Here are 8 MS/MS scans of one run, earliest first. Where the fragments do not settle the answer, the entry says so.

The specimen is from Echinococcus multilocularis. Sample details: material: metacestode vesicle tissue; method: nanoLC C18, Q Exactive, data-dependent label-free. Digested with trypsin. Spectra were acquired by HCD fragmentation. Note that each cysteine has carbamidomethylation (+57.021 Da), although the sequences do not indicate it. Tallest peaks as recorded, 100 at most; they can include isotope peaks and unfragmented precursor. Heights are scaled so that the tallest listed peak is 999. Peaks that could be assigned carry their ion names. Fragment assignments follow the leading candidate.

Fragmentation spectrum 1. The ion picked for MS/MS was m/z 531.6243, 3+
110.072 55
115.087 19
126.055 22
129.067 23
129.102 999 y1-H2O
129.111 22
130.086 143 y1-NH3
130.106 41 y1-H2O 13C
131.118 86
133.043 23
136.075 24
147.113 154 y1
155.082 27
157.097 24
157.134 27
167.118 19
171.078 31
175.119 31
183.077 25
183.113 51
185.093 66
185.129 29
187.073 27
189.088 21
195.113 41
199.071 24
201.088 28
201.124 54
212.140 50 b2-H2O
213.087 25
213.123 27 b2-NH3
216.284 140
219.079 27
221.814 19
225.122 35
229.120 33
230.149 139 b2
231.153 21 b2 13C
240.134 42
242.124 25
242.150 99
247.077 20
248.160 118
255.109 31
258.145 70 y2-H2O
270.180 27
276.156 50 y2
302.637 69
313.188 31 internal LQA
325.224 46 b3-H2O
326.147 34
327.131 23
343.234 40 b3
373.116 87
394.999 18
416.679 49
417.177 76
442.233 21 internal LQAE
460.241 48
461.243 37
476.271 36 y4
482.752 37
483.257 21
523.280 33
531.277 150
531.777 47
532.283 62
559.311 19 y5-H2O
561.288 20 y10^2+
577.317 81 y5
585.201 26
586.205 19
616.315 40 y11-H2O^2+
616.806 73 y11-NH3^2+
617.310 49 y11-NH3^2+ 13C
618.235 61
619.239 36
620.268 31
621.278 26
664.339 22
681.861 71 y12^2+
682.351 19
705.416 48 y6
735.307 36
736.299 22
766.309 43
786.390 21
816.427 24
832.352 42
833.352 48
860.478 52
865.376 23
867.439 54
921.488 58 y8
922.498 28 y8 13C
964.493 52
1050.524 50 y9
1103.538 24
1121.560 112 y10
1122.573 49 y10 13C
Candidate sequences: {"TKLQAESEKTSLEK via the M+1 peak": "99%"}
Bond coverage: 10 of 13

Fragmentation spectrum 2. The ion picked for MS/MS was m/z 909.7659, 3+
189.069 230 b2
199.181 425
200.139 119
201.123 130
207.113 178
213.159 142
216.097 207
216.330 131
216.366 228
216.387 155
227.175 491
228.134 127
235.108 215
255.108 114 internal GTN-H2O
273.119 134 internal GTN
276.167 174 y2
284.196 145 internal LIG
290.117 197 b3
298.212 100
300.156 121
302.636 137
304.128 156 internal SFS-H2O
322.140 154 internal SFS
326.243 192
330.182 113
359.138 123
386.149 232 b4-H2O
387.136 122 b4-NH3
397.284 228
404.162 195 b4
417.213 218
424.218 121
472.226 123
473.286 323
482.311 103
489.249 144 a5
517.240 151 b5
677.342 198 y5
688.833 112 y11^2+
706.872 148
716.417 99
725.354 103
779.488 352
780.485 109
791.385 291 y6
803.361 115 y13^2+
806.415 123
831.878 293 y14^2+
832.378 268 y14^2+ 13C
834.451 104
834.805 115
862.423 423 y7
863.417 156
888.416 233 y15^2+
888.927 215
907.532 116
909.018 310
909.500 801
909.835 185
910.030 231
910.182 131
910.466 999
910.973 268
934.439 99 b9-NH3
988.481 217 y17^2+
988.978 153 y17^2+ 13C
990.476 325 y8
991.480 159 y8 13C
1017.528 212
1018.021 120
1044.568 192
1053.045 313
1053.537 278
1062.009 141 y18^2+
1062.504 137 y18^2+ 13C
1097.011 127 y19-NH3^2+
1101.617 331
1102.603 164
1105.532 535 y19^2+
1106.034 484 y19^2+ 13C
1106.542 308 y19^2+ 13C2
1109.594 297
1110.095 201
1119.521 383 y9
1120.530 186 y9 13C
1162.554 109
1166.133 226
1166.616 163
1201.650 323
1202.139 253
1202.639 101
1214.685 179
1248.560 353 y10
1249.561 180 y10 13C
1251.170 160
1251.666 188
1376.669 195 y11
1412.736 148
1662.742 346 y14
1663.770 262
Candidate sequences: {"MGTNISFSLIGNDKEEQANCQITR via the M+1 peak": "99%"}
Bond coverage: 17 of 23

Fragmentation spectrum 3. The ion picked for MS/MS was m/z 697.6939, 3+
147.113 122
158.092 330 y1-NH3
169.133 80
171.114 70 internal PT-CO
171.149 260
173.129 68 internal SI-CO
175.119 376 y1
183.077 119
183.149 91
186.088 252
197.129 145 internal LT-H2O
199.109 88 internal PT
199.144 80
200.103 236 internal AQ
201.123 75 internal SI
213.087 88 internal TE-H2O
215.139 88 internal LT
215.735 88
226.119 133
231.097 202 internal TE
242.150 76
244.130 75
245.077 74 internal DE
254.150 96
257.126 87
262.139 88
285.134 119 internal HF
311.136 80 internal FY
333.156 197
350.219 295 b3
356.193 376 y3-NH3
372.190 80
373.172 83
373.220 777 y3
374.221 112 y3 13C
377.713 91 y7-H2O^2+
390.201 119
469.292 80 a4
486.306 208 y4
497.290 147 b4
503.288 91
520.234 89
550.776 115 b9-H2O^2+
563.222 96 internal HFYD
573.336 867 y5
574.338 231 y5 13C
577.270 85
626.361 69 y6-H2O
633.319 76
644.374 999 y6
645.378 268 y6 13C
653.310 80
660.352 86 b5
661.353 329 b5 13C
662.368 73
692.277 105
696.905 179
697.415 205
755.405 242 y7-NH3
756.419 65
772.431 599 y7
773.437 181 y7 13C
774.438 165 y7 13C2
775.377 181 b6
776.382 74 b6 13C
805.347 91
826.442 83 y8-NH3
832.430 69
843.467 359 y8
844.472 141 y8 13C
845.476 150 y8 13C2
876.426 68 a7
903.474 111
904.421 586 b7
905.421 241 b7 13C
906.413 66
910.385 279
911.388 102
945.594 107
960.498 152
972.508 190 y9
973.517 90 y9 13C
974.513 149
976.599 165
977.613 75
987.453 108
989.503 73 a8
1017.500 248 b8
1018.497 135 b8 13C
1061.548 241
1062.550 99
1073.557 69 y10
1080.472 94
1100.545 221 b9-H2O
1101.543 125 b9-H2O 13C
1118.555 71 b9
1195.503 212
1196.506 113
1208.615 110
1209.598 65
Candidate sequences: {"LVHFYDELTEAQASIPTR via the M+1 peak": "99%"}
Bond coverage: 14 of 17

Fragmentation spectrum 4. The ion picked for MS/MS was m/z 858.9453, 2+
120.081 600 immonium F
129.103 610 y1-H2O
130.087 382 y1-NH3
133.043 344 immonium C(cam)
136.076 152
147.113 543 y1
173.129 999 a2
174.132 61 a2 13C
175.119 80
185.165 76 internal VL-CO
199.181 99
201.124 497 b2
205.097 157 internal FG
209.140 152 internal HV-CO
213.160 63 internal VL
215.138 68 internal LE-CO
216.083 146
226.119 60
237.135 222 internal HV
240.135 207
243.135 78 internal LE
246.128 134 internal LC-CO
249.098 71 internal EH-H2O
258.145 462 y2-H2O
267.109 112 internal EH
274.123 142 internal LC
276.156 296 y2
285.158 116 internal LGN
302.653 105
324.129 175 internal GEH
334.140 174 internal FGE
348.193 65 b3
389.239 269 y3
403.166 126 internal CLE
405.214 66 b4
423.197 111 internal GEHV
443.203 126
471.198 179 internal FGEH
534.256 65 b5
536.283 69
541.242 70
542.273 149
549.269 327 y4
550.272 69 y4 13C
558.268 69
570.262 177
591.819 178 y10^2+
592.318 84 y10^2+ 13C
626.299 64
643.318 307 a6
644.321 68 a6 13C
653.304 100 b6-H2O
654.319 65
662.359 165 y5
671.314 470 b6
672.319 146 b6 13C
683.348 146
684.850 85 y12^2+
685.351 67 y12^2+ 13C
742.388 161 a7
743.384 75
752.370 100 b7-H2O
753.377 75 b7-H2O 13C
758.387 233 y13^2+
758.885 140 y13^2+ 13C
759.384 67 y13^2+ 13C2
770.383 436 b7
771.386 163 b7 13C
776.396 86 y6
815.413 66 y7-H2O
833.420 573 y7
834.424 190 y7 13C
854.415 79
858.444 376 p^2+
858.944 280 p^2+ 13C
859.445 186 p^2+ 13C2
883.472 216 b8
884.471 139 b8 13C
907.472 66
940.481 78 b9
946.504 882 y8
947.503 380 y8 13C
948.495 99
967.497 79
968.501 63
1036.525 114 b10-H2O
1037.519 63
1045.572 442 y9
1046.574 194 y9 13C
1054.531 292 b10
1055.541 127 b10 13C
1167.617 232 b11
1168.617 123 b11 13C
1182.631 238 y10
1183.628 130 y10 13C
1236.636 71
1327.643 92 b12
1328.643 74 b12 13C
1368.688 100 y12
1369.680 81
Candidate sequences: {"SIFGEHVLGNLCLEK via the M+1 peak": "99%"}
Bond coverage: 13 of 14

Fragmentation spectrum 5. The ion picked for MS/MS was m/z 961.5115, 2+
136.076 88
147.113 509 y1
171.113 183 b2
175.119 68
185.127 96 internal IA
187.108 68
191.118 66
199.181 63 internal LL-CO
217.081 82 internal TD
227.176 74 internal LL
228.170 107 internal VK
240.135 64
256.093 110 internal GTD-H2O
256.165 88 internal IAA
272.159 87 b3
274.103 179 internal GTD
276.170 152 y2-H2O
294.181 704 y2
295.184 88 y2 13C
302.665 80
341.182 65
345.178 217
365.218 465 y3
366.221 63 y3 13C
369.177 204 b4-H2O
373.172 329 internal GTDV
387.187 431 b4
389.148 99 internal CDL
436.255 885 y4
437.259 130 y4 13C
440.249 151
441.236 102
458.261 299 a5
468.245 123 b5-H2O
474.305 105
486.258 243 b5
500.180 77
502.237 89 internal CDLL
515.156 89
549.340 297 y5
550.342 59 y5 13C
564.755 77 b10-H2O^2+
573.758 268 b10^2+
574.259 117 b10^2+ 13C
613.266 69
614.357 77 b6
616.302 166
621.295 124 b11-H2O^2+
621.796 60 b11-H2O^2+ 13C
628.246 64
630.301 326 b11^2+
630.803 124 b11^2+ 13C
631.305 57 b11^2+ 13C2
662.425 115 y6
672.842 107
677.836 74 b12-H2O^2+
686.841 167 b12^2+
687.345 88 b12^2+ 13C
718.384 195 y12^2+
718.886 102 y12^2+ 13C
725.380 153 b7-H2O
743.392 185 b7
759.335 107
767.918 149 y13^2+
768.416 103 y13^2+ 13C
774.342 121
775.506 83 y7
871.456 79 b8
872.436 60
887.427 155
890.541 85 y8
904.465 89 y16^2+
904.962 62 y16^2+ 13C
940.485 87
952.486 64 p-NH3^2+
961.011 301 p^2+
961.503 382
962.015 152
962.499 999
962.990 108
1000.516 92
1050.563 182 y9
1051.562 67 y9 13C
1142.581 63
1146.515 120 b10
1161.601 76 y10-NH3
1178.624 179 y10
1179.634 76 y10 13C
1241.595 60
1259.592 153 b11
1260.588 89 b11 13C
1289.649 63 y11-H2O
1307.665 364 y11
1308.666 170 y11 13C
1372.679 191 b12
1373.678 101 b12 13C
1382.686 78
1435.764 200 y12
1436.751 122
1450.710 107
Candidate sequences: {"IGTDVKEQCDLLIAAFK via the M+1 peak": "99%"}
Bond coverage: 16 of 16

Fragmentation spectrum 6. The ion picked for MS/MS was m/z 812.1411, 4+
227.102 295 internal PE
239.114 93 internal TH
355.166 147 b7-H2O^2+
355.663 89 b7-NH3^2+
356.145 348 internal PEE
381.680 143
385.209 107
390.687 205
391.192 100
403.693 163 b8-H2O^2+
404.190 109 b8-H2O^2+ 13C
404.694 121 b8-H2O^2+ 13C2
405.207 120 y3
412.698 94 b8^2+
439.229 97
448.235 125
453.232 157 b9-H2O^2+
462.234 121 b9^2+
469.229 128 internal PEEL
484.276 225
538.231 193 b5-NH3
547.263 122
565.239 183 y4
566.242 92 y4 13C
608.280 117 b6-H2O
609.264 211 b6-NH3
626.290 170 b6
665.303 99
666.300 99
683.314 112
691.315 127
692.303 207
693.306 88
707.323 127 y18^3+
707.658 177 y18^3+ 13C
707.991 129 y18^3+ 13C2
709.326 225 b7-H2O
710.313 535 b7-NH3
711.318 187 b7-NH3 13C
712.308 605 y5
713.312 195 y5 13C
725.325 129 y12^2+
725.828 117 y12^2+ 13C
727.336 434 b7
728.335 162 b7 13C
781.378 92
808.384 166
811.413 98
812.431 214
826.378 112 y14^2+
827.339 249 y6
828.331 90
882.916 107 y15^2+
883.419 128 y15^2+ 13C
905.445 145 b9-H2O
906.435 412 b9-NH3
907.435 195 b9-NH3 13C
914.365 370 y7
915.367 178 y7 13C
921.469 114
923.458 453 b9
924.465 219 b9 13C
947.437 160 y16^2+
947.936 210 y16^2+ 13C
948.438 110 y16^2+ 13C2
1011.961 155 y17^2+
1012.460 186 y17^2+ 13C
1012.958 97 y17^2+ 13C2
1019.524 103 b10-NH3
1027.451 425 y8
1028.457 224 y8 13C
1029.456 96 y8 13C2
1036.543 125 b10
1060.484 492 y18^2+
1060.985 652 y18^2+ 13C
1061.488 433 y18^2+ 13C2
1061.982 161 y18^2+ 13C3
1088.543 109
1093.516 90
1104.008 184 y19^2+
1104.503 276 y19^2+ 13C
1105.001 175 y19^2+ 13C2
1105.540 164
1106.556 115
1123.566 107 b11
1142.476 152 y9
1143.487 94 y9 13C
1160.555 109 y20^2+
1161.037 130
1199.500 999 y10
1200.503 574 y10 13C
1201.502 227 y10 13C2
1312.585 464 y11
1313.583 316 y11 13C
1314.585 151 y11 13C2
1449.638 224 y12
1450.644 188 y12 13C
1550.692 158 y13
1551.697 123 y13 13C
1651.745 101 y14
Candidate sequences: {"QSTTHATPVLSPEELTTHLGDLSDFCTER via the M+3 peak": "99%"}
Bond coverage: 21 of 28

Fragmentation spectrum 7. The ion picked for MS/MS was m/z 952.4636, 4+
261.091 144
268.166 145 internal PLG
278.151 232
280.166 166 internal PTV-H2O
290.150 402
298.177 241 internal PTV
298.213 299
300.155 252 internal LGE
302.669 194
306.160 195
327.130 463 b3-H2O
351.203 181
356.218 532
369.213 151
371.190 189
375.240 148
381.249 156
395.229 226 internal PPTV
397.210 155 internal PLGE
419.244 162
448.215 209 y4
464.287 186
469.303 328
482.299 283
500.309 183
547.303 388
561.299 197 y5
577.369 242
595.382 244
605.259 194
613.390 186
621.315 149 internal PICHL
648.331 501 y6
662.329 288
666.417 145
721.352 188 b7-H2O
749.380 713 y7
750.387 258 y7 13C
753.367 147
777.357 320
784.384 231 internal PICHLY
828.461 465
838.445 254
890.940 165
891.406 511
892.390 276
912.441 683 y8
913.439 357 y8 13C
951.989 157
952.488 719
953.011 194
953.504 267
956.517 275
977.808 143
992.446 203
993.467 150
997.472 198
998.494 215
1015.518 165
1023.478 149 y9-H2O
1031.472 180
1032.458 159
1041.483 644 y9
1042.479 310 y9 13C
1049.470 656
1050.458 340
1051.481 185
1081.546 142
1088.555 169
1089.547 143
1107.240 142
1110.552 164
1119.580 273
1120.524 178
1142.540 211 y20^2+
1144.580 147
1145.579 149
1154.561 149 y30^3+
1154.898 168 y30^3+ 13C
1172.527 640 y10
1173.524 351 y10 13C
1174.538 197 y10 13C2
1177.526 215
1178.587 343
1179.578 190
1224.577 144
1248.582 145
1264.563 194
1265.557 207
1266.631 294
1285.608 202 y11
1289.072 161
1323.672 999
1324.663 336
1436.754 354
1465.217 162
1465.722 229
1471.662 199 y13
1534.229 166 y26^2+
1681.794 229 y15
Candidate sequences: {"QTDPPTVPICHLYPN(deam)KDFPLGEIMEYTSLTDGR via the M+1 peak": "45%", "QTDPPTVPICHLYPNKDFPLGEIMEYTSLTDGR via the M+2 peak": "40%"}
Deamidation and a 13C precursor both add about 1 Da.

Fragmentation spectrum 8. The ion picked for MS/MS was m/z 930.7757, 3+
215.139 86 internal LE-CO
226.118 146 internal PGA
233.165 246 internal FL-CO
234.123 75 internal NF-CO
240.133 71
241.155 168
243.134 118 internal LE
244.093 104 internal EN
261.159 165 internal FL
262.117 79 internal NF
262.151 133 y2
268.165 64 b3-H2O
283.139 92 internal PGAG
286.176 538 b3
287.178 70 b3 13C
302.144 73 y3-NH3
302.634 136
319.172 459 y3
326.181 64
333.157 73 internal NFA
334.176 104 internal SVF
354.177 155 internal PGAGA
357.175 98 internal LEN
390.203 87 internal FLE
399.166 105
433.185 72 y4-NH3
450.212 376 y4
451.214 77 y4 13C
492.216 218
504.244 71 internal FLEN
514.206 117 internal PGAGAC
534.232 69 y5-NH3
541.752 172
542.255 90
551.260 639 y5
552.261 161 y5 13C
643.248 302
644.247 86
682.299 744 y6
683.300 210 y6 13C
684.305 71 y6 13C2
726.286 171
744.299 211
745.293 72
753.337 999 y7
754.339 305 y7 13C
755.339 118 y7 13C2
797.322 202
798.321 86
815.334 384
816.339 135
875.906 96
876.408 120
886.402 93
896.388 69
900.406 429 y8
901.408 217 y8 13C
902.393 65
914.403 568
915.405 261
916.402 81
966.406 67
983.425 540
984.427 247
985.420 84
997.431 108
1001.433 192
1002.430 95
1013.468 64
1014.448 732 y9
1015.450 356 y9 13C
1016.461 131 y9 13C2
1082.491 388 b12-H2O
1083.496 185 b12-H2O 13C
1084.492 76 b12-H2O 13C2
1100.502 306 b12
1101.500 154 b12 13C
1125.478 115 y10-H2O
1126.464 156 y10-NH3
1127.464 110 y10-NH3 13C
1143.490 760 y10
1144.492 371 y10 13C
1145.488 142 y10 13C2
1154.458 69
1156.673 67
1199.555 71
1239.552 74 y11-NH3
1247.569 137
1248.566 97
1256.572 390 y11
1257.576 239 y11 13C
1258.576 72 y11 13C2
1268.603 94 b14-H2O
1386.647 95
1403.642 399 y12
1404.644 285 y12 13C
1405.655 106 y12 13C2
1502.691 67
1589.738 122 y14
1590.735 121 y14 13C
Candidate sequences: {"SVVPGAGACETAVSVFLENFAMTMGSR via the M+2 peak": "99%"}
Bond coverage: 14 of 26